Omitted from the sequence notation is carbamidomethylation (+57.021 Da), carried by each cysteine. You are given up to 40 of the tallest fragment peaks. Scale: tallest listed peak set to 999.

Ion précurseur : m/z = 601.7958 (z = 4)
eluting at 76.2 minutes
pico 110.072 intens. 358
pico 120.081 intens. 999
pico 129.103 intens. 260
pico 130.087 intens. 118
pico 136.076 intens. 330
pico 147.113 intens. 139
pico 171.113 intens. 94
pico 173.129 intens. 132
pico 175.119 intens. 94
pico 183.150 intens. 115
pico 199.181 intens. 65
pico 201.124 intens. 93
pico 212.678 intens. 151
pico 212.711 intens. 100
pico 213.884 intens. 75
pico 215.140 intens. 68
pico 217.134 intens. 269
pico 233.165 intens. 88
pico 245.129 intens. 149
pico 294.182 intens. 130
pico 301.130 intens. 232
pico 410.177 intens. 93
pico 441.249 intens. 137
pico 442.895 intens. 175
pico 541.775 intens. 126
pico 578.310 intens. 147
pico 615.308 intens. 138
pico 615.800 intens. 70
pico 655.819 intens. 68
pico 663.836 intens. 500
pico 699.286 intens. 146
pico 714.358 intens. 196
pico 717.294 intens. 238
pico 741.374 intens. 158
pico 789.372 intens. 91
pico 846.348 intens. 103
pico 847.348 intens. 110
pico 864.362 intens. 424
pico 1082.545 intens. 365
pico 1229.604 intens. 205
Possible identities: {"YHTNSNFLTPFGGNLYHFFK": "99%"}
Calculated monoisotopic mass: 2403.1437 Da
Precursor mass error: +4.3 ppm
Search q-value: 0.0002
Source protein: Intelectin-1 isoform X1 (itln1, A0AC58JFF1)
Residues: 172-191
Protein's organism: Danio rerio
Measured neutral mass: 2403.154 Da
Peak labels: 147.113 = y1 | 294.182 = y2 | 441.249 = y3 | 578.310 = y4 | 741.374 = y5 | 1082.545 = y9 | 541.775 = y9 2+ | 1229.604 = y10 | 615.308 = y10 2+ | 663.836 = y11 2+ | 442.895 = y11 3+ | 714.358 = y12 2+ | 301.130 = b2 | 717.294 = b6 | 864.362 = b7 | 129.103 = y1-H2O | 130.087 = y1-NH3 | 699.286 = b6-H2O | 846.348 = b7-H2O | 215.140 = internal LT | 217.134 = internal PF-CO | 245.129 = internal PF | 110.072 = immonium H | 120.081 = immonium F | 136.076 = immonium Y | 847.348 = b7-H2O isotope

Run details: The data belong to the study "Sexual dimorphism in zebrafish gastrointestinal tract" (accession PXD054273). The sample was taken from Danio rerio. Recorded for this sample: material: gastrointestinal tract. The digesting enzyme was trypsin. Spectra were acquired by HCD fragmentation; the instrument was Q Exactive HF.